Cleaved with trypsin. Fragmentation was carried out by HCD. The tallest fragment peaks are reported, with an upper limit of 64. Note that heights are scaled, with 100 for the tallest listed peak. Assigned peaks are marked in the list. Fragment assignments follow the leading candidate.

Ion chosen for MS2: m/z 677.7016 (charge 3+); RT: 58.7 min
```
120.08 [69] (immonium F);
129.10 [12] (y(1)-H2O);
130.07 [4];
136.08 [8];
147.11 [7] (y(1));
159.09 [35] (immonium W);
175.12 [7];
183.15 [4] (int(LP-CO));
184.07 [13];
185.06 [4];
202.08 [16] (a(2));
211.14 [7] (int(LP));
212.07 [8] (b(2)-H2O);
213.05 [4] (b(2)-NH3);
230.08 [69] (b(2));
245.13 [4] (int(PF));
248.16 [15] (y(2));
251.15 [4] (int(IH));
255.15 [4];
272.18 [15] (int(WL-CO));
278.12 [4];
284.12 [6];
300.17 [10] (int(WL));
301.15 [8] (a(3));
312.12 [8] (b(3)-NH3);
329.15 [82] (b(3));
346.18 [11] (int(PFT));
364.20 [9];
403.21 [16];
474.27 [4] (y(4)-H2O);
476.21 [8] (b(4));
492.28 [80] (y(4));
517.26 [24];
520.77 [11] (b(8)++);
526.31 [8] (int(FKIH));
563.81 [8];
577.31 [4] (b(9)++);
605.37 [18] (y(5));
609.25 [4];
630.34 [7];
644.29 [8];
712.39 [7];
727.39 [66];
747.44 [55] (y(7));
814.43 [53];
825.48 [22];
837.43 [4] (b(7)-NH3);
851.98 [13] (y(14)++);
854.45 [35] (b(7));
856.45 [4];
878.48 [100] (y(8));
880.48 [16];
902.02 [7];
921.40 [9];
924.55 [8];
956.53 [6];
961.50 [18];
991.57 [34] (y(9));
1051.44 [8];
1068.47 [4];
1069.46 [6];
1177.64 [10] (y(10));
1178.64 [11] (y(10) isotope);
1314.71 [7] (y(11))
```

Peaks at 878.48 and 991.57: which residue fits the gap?
The interval measures 113.09 and matches leucine or isoleucine (L/I), residue mass 113.08.

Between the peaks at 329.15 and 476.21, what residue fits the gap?
Subtraction gives 147.06, which matches the residue mass of phenylalanine (F) (147.07).

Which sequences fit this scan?
NDVFKIHWLMAALPFTK 99%

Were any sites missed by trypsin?
The number of missed sites is 1: after K5.

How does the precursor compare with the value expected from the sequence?
Calculated m/z 677.7010 implies an error of +0.9 ppm.